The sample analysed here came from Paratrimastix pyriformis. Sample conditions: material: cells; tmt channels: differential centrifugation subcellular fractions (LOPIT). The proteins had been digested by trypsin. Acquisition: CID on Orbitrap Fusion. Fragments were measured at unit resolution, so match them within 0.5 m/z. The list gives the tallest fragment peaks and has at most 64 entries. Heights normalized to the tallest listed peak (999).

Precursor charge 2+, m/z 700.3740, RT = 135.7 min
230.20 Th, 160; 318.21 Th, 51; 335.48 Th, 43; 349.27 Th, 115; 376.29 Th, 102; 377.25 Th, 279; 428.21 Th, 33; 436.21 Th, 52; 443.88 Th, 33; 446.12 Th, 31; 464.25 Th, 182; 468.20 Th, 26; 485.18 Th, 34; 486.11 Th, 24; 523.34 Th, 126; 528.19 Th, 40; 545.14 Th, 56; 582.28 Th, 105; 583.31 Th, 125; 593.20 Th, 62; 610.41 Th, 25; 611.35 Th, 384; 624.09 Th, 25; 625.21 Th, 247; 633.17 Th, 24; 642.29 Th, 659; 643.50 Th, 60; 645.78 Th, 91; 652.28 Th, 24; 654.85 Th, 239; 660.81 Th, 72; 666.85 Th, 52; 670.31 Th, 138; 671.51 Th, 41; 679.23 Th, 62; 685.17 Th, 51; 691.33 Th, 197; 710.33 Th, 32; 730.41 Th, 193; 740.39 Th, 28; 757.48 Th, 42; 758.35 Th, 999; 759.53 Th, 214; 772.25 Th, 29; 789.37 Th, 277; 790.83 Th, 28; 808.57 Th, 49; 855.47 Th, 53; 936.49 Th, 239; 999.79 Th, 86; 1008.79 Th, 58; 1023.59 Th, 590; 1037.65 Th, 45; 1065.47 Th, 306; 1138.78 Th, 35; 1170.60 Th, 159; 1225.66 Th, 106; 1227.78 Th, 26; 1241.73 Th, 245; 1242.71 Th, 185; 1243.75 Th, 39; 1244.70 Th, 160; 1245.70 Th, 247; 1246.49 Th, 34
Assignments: 642.29 y5 | 789.37 y6 | 936.49 y7 | 1023.59 y8 | 377.25 b1 | 464.25 b2 | 611.35 b3 | 758.35 b4 | 855.47 b5 | 1065.47 b7 | 1225.66 b8 | 318.21 y2-NH3 | 528.19 y4-NH3 | 625.21 y5-NH3 | 740.39 b4-H2O | 349.27 a1 | 436.21 a2 | 583.31 a3 | 730.41 a4 | 1037.65 a7 | 691.33 precursor-H2O++ | 759.53 b4 iso1
Interpretation: [TMT6plex]-FSFFPPLC[Carbamidomethyl]R
Conf.: firm, 99%
Runners-up: none
Mods: a TMT 6/10/11-plex tag on the N-terminus and carbamidomethylation on C8; Formula: C65[13C]4H99N14[15N]O14S; Theoretical neutral mass: 1398.7321 Da; Precursor mass error: +0.9 ppm; Bond coverage: 7 of 8; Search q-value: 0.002; Protein: Uncharacterized protein (PAPYR_1210, A0ABQ8UZ49); Organism: Paratrimastix pyriformis; Order not fixed by the main ion series: P6-L7